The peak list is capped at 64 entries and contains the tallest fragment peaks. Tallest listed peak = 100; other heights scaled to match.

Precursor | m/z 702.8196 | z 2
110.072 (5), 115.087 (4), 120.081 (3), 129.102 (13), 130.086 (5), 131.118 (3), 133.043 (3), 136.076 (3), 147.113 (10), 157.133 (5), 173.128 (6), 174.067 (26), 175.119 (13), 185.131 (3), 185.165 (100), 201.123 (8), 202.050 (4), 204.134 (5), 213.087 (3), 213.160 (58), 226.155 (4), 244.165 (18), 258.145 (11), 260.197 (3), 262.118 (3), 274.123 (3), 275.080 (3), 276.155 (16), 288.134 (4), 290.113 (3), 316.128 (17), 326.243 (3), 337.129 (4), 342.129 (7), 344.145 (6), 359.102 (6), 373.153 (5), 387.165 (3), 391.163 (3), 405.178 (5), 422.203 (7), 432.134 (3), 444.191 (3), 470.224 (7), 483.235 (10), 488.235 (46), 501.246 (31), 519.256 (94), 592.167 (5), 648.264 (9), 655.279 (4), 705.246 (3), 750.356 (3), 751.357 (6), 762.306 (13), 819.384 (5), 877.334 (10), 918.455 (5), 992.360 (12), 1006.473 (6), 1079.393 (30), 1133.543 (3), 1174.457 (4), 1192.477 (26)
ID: IVLSDDNC(cam)PDEK
Conf.: 99%
Other candidates: n/a
Calculated monoisotopic mass: 1403.6239 Da; Precursor error: +0.6 ppm; Matched intensity: 54%; Cleavages seen: 9 of 11; Precursor neutral mass: 1403.625 Da; Peptide ends: one end was not made by the enzyme; Order not fixed by the main ion series: I1-V2, P9-D10
Explained peaks:
147.113: y(1)
276.155: y(2)
488.235: y(4)
648.264: y(5)
762.306: y(6)
877.334: y(7)
992.360: y(8)
1079.393: y(9)
1192.477: y(10)
213.160: b(2)
326.243: b(3)
129.102: y(1)-H2O
130.086: y(1)-NH3
258.145: y(2)-H2O
470.224: y(4)-H2O
1174.457: y(10)-H2O
185.165: a(2)
173.128: int. LS-CO
201.123: int. LS
213.087: int. PD
275.080: int. NC(cam)
342.129: int. PDE
432.134: int. SDDN
133.043: imm(C(cam))

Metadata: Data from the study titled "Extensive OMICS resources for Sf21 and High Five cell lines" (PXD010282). The study's record names Spodoptera frugiperda and Trichoplusia ni. Experimental condition: strain: Sf21; material: cells; extract: tryptic peptides, high pH reversed-phase prefractionated; method: MaxQuant Andromeda peak list, HCD FTMS. Protease: trypsin. The software merged each recognised isotope cluster into one peak at charge 1.